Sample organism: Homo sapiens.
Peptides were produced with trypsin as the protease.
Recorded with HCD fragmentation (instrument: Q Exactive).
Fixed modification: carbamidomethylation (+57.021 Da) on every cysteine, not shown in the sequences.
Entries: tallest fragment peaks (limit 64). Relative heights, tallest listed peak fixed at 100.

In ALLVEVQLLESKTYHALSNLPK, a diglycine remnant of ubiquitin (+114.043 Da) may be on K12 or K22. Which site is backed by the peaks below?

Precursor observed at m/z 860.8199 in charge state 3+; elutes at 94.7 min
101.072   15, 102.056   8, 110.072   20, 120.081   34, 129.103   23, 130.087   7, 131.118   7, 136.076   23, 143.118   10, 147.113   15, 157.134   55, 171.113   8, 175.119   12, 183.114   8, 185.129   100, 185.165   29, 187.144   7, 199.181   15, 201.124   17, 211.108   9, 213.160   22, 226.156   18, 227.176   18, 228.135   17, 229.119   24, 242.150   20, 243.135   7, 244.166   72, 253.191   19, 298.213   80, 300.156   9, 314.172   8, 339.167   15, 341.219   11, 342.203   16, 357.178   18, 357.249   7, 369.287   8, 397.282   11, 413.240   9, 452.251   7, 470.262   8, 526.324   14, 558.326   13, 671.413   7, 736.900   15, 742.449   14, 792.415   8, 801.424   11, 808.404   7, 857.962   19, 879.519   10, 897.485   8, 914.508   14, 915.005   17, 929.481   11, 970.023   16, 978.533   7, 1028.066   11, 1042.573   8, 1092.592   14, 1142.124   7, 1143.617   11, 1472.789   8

Evidence: y1 at 147.113, y2 at 244.166 and y7 at 742.449. Fits K12. Does not fit K22. The site is K12, that is, ALLVEVQLLESK(gg)TYHALSNLPK.

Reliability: 0.99
Annotated peaks:
147.113  y1
244.166  y2
357.249  y3
558.326  y5
671.413  y6
742.449  y7
1042.573  y9
1143.617  y10
1472.789  y12
736.900  y12 2+
801.424  y13 2+
857.962  y14 2+
914.508  y15 2+
978.533  y16 2+
1028.066  y17 2+
1092.592  y18 2+
1142.124  y19 2+
185.129  b2
298.213  b3
397.282  b4
526.324  b5
129.103  y1-H2O
130.087  y1-NH3
226.156  y2-H2O
792.415  y13-H2O 2+
970.023  y16-NH3 2+
157.134  a2
369.287  a4
183.114  int. LS-H2O
185.165  int. LV-CO
199.181  int. LL-CO
201.124  int. LS
211.108  int. VE-H2O
213.160  int. LV
227.176  int. LL
228.135  int. VQ
229.119  int. VE
242.150  int. QL
243.135  int. LE
339.167  int. EVQ-H2O
341.219  int. VQL
342.203  int. LVE
357.178  int. EVQ
470.262  int. EVQL
101.072  immonium Q
102.056  immonium E
110.072  immonium H
136.076  immonium Y
915.005  y15 2+ 13C